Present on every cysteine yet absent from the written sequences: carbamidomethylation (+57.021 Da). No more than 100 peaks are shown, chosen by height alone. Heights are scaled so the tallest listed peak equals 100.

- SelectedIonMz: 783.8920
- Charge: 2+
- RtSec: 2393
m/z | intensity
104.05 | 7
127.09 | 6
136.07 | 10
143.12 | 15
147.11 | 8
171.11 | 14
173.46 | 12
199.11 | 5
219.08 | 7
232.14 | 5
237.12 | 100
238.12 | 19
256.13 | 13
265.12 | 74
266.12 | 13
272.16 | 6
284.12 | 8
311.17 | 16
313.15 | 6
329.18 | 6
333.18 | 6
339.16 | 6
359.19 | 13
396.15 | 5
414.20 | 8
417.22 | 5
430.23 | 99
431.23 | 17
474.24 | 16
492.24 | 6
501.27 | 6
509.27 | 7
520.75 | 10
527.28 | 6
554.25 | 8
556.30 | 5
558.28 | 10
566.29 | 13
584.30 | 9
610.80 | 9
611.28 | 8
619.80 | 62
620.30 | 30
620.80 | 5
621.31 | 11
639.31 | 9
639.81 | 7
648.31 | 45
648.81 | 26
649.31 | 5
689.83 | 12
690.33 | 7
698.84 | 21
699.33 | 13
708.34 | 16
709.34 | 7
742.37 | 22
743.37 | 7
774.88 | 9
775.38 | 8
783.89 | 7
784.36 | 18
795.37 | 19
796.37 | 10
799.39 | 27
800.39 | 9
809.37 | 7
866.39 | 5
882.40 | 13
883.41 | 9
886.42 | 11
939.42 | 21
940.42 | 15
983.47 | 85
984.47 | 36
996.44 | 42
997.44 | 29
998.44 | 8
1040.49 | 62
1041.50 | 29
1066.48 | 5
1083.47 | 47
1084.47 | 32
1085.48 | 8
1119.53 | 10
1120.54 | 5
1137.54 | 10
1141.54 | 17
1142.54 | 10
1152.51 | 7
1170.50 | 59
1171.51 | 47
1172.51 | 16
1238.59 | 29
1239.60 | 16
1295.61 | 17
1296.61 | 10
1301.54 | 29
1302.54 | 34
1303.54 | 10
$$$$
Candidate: GLTGPTGPSGPSGAPGEK
Probability correct: 0.99
Mods: none | Molecular formula: C66H107N19O25 | Calculated monoisotopic mass: 1565.7686 Da | Mass error: +0.6 ppm | Backbone bonds with an ion: 14 of 17 | Measured neutral mass: 1565.769 Da | Residues the ladder does not order: G1-L2, P11-S12, G16-E17
Peak identities:
147.11: y1
333.18: y3
430.23: y4
501.27: y5
558.28: y6
742.37: y8
799.39: y9
886.42: y10
983.47: y11
492.24: y11^2+
1040.49: y12
520.75: y12^2+
1141.54: y13
1238.59: y14
619.80: y14^2+
1295.61: y15
648.31: y15^2+
698.84: y16^2+
171.11: b2
272.16: b3
329.18: b4
527.28: b6
584.30: b7
1137.54: b14
610.80: y14-H2O^2+
611.28: y14-NH3^2+
639.31: y15-H2O^2+
689.83: y16-H2O^2+
311.17: b4-H2O
509.27: b6-H2O
566.29: b7-H2O
1119.53: b14-H2O
143.12: a2
556.30: a7
774.88: precursor-H2O^2+
783.89: precursor^2+
199.11: int PT
256.13: int TGP
284.12: int PGE
313.15: int GPTG
339.16: int PSGP
431.23: y4 isotope
620.30: y14^2+ isotope
620.80: y14^2+ 2nd isotope
639.81: y15-H2O^2+ isotope
648.81: y15^2+ isotope
649.31: y15^2+ 2nd isotope
690.33: y16-H2O^2+ isotope
699.33: y16^2+ isotope
743.37: y8 isotope
775.38: precursor-H2O^2+ isotope
800.39: y9 isotope
984.47: y11 isotope
1041.50: y12 isotope
1120.54: b14-H2O isotope
1142.54: y13 isotope
1239.60: y14 isotope
1296.61: y15 isotope
Likely co-fragmented peptide: TYMSSGGSSSFGGGAGR/2 at m/z 783.33, with y2 232.14, b2 265.12, b3 396.15, y5 417.22, y6 474.24, y7 621.31, y8 708.34, y9 795.37, y10 882.40, y11 939.42, y12 996.44, y13 1083.47, y14 1170.50, y15 1301.54

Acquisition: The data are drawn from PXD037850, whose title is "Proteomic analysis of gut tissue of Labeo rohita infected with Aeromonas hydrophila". The biological material was derived from Labeo rohita. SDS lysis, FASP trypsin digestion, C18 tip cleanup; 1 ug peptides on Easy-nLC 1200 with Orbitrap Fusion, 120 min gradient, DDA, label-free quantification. Experimental condition: material: intestine tissue; treatment: vehicle (PBS injection); time: 48 hours post infection. Cleavage enzyme: trypsin. Instrument: Orbitrap Fusion, HCD.